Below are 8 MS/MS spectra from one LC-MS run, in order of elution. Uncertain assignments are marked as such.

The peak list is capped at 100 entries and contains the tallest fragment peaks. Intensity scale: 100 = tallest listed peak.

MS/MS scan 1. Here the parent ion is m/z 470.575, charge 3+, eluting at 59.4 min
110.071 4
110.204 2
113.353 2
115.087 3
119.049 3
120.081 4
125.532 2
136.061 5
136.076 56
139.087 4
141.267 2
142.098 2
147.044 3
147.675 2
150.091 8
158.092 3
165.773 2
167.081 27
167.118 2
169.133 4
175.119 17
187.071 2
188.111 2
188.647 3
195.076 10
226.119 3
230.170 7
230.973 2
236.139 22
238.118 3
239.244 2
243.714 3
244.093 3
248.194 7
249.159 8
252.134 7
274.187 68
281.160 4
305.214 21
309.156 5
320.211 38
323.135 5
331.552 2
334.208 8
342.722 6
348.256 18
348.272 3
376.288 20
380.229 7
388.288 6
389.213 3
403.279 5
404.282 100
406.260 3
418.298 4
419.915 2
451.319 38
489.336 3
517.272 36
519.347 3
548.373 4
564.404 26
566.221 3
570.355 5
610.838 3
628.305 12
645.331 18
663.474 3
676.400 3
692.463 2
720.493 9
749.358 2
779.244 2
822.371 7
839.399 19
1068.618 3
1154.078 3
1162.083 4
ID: [TMTpro]-VPS[Phospho]PQGADVR - 0.99
Bond coverage: 6 of 9; Source protein: Serine/threonine-protein kinase (Ulk1, D3ZMG0); Protein positions: 525-534; Observed mass: 1408.703 Da; Order not fixed by the main ion series: P2-P4, G6-A7
Annotated peaks: y1-NH3 158.092, y1 175.119, internal-GAD 244.093, y2 274.187, whole tag 305.214, a1 376.288, y3 389.213, b1 404.282, y5 517.272, b3-H3PO4 570.355, y6-NH3 628.305, y6 645.331

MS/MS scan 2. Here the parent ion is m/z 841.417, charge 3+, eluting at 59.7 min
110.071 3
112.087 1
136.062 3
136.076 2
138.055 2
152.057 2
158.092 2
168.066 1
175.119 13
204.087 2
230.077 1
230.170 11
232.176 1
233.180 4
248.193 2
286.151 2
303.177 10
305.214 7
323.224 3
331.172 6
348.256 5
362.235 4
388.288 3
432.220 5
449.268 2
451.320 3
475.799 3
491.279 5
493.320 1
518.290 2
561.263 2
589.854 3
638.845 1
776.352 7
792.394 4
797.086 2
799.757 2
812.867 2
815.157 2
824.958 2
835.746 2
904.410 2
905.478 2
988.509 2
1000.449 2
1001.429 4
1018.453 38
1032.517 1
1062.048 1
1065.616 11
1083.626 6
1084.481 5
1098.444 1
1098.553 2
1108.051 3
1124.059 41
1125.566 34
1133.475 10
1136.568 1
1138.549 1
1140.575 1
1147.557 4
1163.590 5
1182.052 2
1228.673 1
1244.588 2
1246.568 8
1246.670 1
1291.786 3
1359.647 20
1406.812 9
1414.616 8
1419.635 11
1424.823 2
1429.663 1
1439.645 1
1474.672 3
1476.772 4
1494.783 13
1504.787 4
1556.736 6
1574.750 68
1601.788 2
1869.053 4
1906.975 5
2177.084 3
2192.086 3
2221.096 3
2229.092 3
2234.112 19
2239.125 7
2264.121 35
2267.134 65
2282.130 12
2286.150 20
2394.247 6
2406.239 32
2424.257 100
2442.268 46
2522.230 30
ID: [TMTpro]-GSS[Phospho]K[TMTpro]DLLDNQSQEEQR - 0.98
Bond coverage: 14 of 15; Observed mass: 2521.229 Da; Order not fixed by the main ion series: S11-Q12
Annotated peaks: imm. R-NH3 112.087, y1-NH3 158.092, y1 175.119, y2-NH3 286.151, y2 303.177, whole tag 305.214, b1 362.235, y3 432.220, b2 449.268, b4-H3PO4++ 475.799, b3-H3PO4 518.290, y4 561.263, b6-H3PO4++ 589.854, b6++ 638.845, y6 776.352, b10-H3PO4++ 824.958, precursor-NH3+++ 835.746, y7 904.410, y14-H3PO4++ 988.509, y8-H2O 1000.449, y8-NH3 1001.429, y8 1018.453, b5-H3PO4 1065.616, b15-H3PO4++ 1125.566, y9 1133.475, b5 1163.590, y10 1246.568, b7-H3PO4 1291.786, y11 1359.647, b8-H3PO4 1406.812, y12 1474.672, b8 1504.787, y13 1906.975, precursor 2522.230

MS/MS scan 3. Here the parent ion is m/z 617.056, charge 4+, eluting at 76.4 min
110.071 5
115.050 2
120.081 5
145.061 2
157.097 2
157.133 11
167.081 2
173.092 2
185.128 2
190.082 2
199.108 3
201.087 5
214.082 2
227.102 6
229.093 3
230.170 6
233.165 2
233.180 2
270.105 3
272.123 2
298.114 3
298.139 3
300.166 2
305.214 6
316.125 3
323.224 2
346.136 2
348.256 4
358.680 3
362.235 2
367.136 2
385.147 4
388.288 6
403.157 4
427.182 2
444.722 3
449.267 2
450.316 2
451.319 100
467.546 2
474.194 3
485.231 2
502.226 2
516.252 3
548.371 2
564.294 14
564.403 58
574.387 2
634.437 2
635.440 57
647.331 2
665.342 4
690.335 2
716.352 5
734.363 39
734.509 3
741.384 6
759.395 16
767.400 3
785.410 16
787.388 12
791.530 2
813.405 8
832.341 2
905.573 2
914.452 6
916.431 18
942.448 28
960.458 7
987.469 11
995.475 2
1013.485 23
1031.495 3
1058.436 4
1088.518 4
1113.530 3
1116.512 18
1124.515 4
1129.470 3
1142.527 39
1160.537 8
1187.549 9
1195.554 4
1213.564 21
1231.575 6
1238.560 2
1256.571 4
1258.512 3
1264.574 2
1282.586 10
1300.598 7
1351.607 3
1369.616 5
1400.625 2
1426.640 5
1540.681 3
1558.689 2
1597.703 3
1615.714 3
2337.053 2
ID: [TMTpro]-GSDTS[Phospho]PEAEASSGGGGVALK[TMTpro] - 0.99
Bond coverage: 14 of 19; Source protein: Large neutral amino acids transporter small subunit 2 (Slc7a8, Q9WVR6); Protein positions: 19-38; Observed mass: 2464.195 Da; Order not fixed by the main ion series: P6-E7, A10-G13
Annotated peaks: internal-GG 115.050, internal-SG 145.061, internal-GV 157.097, internal-AL-CO 157.133, internal-EA-CO 173.092, internal-AL 185.128, internal-PE-CO 199.108, internal-EA 201.087, internal-PE 227.102, internal-GGGG 229.093, internal-AEA 272.123, internal-PEA 298.139, whole tag 305.214, b1 362.235, internal-PEAE 427.182, b2 449.267, y1 451.319, b3 564.294, y2 564.403, y3 635.440, b4-H2O 647.331, b4 665.342, b5-H3PO4 734.363, y4 734.509, y5 791.530, b5 832.341, y7 905.573, y17-H2O++ 942.448, b7-H3PO4 960.458, b8-H3PO4 1031.495, b7 1058.436, b8 1129.470, b9-H3PO4 1160.537, b10-H3PO4 1231.575, b9 1258.512

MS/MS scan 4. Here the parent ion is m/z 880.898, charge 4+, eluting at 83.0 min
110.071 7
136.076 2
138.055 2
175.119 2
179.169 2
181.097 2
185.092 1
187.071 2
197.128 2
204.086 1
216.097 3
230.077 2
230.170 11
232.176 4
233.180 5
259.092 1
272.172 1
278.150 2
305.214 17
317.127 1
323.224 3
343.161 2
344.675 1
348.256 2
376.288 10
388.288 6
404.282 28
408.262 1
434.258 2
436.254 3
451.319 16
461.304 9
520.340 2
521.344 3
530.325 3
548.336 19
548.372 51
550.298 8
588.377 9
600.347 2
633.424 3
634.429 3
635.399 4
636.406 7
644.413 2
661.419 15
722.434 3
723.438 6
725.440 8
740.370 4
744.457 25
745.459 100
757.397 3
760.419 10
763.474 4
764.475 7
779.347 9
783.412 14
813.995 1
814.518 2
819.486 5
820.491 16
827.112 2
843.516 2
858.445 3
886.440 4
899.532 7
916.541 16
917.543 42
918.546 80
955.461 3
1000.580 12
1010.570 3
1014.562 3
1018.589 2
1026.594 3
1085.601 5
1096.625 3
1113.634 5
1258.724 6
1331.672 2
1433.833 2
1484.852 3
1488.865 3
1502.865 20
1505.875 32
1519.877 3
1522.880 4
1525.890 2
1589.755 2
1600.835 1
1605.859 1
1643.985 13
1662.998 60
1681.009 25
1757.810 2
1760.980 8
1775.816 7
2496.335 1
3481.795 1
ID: [TMTpro]-MNC[Carbamidomethyl]S[Phospho]PTSQIDNIGEEEMDASTTHHK[TMTpro] - 0.80 or [TMTpro]-MNC[Carbamidomethyl]SPTS[Phospho]QIDNIGEEEMDASTTHHK[TMTpro] - 0.05
The site of the modification is ambiguous.
Source protein: RAC-gamma serine/threonine-protein kinase (Akt3, Q63484); Protein positions: 117-141; Observed mass: 3519.563 Da
Annotated peaks, assuming the first: imm. H 110.071, whole tag 305.214, a1 408.262, b1 436.254, y1 451.319, b2 550.298, y2 588.377, y3 725.440, b4-H3PO4 779.347, y6 1014.562, y7 1085.601, y9 1331.672, y11 1589.755, y13-H2O 1757.810, y13 1775.816

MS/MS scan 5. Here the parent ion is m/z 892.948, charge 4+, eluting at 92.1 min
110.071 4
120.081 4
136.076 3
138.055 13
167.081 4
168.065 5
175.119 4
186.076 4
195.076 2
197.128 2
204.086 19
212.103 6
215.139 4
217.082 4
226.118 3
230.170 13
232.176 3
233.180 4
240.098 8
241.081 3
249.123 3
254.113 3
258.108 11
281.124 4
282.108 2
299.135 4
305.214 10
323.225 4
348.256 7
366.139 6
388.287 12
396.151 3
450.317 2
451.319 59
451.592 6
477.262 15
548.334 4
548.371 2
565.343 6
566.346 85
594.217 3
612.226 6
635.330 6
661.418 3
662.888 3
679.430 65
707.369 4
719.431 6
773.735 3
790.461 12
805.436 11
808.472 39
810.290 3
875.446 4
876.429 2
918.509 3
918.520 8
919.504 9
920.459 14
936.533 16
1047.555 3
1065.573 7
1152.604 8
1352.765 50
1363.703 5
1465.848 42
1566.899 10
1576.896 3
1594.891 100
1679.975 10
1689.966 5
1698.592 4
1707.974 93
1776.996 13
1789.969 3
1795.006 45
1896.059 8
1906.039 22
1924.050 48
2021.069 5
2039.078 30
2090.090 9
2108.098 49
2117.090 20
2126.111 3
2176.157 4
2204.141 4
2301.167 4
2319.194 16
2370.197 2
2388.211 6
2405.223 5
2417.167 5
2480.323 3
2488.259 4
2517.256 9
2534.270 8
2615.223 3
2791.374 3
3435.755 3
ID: [TMTpro]-GDGTAVDK[TMTpro]LELSEDS[Phospho]PNSEQELDK[TMTpro] - 0.98
Bond coverage: 19 of 23; Observed mass: 3567.763 Da; Order not fixed by the main ion series: G1-D2, G3-T4, A5-V6, P16-N17
Annotated peaks: internal-PN 212.103, internal-SE 217.082, internal-EQ-H2O 240.098, internal-EQ 258.108, internal-PNS-H2O 281.124, internal-PNS 299.135, whole tag 305.214, y1 451.319, b2 477.262, y2-H2O 548.334, y2 566.346, b4 635.330, y3-H2O 661.418, y3 679.430, y4-H2O 790.461, b6 805.436, y4 808.472, y5-H2O 918.520, y5-NH3 919.504, b7 920.459, y5 936.533, y6-H2O 1047.555, y6 1065.573, y7 1152.604, b8 1352.765, y9 1363.703, b9 1465.848, a10 1566.899, b10 1594.891, a11 1679.975, b11-H2O 1689.966, b11 1707.974, b12-H2O 1776.996, b12 1795.006, a13 1896.059, b13-H2O 1906.039, b13 1924.050, b14-H2O 2021.069, b14 2039.078, b15-H3PO4 2108.098, b17-H3PO4 2319.194, b17 2417.167, b19-H2O 2615.223

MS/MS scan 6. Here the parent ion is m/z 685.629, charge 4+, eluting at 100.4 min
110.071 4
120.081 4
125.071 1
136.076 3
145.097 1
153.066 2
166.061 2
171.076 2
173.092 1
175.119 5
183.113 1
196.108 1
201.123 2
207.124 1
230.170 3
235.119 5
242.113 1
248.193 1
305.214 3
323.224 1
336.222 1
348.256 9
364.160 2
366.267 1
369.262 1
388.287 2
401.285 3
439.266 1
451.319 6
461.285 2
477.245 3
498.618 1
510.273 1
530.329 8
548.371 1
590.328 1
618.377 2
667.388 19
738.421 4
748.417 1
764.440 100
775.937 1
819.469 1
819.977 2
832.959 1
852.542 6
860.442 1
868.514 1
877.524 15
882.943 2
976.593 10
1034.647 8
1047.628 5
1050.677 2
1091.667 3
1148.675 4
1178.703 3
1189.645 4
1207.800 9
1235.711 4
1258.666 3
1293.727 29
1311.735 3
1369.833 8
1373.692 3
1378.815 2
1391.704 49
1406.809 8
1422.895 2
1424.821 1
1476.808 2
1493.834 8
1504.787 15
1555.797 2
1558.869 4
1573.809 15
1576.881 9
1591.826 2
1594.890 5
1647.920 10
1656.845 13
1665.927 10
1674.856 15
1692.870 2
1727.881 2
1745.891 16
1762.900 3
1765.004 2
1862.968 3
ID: [TMTpro]-K[TMTpro]DS[Phospho]LGSDISTAVIPHELIR - 0.99
Bond coverage: 15 of 18; Source protein: Suppressor of fused homolog (Sufu, Q4V8C6); Protein positions: 345-363; Observed mass: 2738.487 Da; Order not fixed by the main ion series: L4-G5, S6-D7
Annotated peaks: imm. H 110.071, internal-TA-CO 145.097, internal-TA 173.092, y1 175.119, internal-IS-H2O 183.113, internal-IS 201.123, internal-PH-CO 207.124, internal-PH 235.119, whole tag 305.214, internal-PHE 364.160, b1++ 369.262, y3 401.285, y7++ 439.266, b3-H3PO4++ 461.285, internal-IPHE 477.245, b3++ 510.273, y4 530.329, internal-PHELI 590.328, y5 667.388, y6 764.440, b2 852.542, y7 877.524, y8 976.593, b4-H3PO4 1034.647, y9 1047.628, b5-H3PO4 1091.667, y10 1148.675, b6-H3PO4 1178.703, b5 1189.645, y11 1235.711, b6-H2O 1258.666, b7-H3PO4 1293.727, b7-H2O 1373.692, b7 1391.704, b8-H3PO4 1406.809, b9-H3PO4 1493.834, b8 1504.787, b9-H2O 1573.809, b9 1591.826, b10-H3PO4 1594.890, b11-H3PO4 1665.927, b10-H2O 1674.856, b10 1692.870, b11-H2O 1745.891, b12-H3PO4 1765.004, b12 1862.968

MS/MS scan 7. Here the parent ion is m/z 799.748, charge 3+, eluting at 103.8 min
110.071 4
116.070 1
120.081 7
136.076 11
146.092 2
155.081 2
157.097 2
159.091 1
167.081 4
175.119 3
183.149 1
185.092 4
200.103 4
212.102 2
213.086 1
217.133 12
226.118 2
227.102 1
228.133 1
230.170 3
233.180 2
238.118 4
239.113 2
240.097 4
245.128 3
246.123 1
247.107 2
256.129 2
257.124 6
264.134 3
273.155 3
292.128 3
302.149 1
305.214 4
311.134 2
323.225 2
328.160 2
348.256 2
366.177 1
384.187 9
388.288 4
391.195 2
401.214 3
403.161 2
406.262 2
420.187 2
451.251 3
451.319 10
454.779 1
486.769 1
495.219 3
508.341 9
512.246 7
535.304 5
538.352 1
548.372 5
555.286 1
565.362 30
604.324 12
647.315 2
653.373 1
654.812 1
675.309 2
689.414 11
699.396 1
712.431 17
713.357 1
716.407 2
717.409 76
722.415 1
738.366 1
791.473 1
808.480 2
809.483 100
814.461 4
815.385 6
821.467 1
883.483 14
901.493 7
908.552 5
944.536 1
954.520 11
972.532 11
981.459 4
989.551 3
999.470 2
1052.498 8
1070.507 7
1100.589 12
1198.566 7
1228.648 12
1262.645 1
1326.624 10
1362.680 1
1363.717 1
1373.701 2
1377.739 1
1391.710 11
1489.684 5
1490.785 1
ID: [TMTpro]-TES[Phospho]LPSAQQYVPFGGK[TMTpro] - 0.99
Bond coverage: 13 of 15; Observed mass: 2396.222 Da; Order not fixed by the main ion series: S3-L4, P5-S6
Annotated peaks: imm. F 120.081, imm. Y 136.076, internal-PS-CO 157.097, internal-PS-H2O 167.081, internal-PS 185.092, internal-AQ 200.103, internal-PF-CO 217.133, internal-PSA-H2O 238.118, internal-PF 245.128, internal-PSA 256.129, internal-QQ 257.124, internal-QY-CO 264.134, internal-QY 292.128, internal-PFG 302.149, whole tag 305.214, internal-AQQ 328.160, internal-PSAQ 384.187, internal-QYV 391.195, b1 406.262, internal-QQY 420.187, y1 451.319, y6++ 454.779, y2 508.341, internal-PSAQQ 512.246, b2 535.304, y3 565.362, b3-H3PO4 604.324, internal-PSAQQY 675.309, y4 712.431, b4-H3PO4 717.409, y5 809.483, b5-H3PO4 814.461, b4 815.385, b6-H3PO4 901.493, y6 908.552, b7-H3PO4 972.532, b6-H2O 981.459, b6 999.470, b7-H2O 1052.498, b7 1070.507, b8-H3PO4 1100.589, b8 1198.566, b9-H3PO4 1228.648, b9 1326.624, b10-H3PO4 1391.710, b10 1489.684, b11-H3PO4 1490.785

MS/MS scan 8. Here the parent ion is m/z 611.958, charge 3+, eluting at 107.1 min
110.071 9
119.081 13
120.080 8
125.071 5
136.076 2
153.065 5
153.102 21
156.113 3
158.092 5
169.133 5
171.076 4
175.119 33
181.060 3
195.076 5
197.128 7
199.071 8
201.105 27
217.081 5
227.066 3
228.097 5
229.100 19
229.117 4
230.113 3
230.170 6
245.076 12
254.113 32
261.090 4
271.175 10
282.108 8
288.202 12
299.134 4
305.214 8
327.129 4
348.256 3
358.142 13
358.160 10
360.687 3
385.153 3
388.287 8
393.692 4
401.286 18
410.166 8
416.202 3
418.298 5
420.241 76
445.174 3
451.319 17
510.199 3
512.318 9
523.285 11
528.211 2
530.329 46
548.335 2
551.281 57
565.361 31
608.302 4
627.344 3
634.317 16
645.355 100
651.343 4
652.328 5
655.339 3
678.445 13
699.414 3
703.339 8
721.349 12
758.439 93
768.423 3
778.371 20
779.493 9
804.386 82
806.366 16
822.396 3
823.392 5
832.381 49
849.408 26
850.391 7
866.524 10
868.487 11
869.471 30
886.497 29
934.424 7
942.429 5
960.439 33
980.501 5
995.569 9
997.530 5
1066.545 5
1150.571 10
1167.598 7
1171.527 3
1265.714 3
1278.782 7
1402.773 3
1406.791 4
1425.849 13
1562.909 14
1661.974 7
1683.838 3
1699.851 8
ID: [TMTpro]-DMTS[Phospho]EQLDEILR - 0.95
Bond coverage: 10 of 11; Source protein: Sodium/potassium-transporting ATPase subunit alpha-2 (Atp1a2, P06686); Protein positions: 669-680; Observed mass: 1832.852 Da; Order not fixed by the main ion series: S4-E5
Annotated peaks: y1-NH3 158.092, y1 175.119, internal-DE-CO 217.081, internal-DE-H2O 227.066, internal-LD 229.117, internal-DE 245.076, y2-NH3 271.175, y2 288.202, whole tag 305.214, internal-LDE 358.160, y3 401.286, b1 420.241, y4-H2O 512.318, a2 523.285, y4 530.329, b2 551.281, y5-H2O 627.344, b3-H2O 634.317, y5 645.355, b3 652.328, b4-H3PO4 721.349, y6 758.439, b5-H3PO4 850.391, y7-H2O 868.487, y7-NH3 869.471, y7 886.497, y8-H2O 997.530

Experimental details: Sample source (organism): Rattus norvegicus. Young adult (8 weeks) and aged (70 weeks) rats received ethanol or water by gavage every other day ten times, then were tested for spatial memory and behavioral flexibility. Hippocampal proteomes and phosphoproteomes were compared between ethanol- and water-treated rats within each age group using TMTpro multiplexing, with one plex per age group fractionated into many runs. Recorded for this sample: material: hippocampus; time: aged (70 weeks old at start); extract: phosphopeptide enrichment; tmt mix: ethanol gavage and water gavage rats; fraction: 4. The digesting enzyme was trypsin. Data acquired on Q Exactive HF.